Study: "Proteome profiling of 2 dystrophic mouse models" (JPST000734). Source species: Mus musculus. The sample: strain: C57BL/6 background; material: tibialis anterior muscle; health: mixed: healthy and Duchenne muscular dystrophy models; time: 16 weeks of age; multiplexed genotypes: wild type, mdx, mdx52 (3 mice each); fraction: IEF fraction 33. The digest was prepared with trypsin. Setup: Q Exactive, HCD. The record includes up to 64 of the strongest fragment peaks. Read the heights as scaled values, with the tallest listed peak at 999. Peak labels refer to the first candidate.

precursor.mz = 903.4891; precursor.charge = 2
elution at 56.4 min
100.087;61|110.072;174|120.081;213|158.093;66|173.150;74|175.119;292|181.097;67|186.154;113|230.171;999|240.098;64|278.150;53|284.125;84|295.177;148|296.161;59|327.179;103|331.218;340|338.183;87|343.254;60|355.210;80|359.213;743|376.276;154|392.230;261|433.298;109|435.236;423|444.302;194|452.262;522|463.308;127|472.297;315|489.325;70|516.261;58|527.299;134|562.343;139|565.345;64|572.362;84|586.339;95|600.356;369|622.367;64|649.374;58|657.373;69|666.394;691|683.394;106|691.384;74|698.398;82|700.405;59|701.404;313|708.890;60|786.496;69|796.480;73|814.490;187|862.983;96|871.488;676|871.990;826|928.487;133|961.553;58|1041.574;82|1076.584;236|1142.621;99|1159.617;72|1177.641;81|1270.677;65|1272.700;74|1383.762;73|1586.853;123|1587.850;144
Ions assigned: y1 +R = 175.119, y4 +PPM(ox) = 516.261, b1 +(tmt)-E = 359.213, b2 +L = 472.297, b3 +Q = 600.356, b4 +T = 701.404, b5 +I = 814.490, b6 +F = 961.553, b7 +D = 1076.584, b8 +T = 1177.641, y1-NH3 = 158.093, y3-CH4SO = 355.210, y4-CH4SO = 452.262, y5-CH4SO = 565.345, y6-CH4SO = 666.394, y8-CH4SO = 928.487, y9-CH4SO = 1041.574, y10-CH4SO = 1142.621, y11-CH4SO = 1270.677, y12-CH4SO = 1383.762, b4-H2O = 683.394, b5-H2O = 796.480, b8-H2O = 1159.617, b9-H2O = 1272.700, a1 = 331.218, a2 = 444.302, a3 = 572.362, a5 = 786.496, precursor-CH4SO²⁺ = 871.488, imm F = 120.081, cleaved tag = 230.171, precursor-CH4SO²⁺ iso1 = 871.990
Assignment: (tmt)-ELQTIFDTLPPM(ox)R
Estimated probability: 0.99
Elemental formula: C78[13C]4H133N18[15N]O24S
Error: +2.2 ppm
Matched intensity: 70%
Backbone bonds with an ion: 10 of 12
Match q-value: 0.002
From protein: Dystrophin (Dmd, P11531)
Location: 933-945
Precursor neutral mass: 1804.964 Da
Order not shown by the fragments: P10-M12